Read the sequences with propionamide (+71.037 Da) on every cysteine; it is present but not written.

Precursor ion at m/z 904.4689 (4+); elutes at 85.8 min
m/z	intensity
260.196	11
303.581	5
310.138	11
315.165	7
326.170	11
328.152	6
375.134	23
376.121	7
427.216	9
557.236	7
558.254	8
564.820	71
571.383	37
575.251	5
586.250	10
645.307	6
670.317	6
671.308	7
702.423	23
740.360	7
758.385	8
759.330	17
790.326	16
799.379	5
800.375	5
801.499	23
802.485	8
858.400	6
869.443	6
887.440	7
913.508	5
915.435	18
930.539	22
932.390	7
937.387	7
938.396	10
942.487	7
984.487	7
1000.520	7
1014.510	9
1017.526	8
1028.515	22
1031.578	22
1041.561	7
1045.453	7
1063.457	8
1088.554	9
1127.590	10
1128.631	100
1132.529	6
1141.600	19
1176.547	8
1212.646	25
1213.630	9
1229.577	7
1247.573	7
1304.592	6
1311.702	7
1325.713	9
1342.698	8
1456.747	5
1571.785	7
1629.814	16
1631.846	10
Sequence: MDQLSLEDMLAILRPSLTNMDVPTEVMPTIIK, probable, 90%
PTMs: none | Calculated mass: 3613.8479 Da | Precursor mass error: -0.4 ppm | Species: Bos taurus | Neutral mass: 3613.846 Da
Ion assignments: {"y(2)": 260.196, "int. PTE-H2O": 310.138, "int. PTE": 328.152, "b(3)": 375.134, "int. EDM": 376.121, "b(5)-H2O": 557.236, "y(10)++": 564.820, "y(5)": 571.383, "b(5)": 575.251, "b(6)-H2O": 670.317, "b(6)-NH3": 671.308, "y(6)": 702.423, "b(7)-H2O": 799.379, "b(7)-H2O M+1": 800.375, "y(7)": 801.499, "y(8)-NH3": 913.508, "y(8)": 930.539, "b(8)": 932.390, "b(18)++": 1014.510, "y(9)": 1031.578, "b(9)-H2O": 1045.453, "b(9)": 1063.457, "y(10)": 1128.631, "b(10)": 1176.547, "b(11)-H2O": 1229.577, "b(11)": 1247.573, "y(12)-NH3": 1325.713, "y(13)-NH3": 1456.747, "b(14)": 1629.814}

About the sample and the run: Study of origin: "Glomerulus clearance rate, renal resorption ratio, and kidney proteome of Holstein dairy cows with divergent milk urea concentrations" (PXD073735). Organism(s): Bos taurus. Experimental condition: strain: German Holstein; material: kidney cortex and medulla; medium: total mixed ration, 15% crude protein. The proteins had been digested by trypsin. The instrument in this experiment was Q Exactive HF.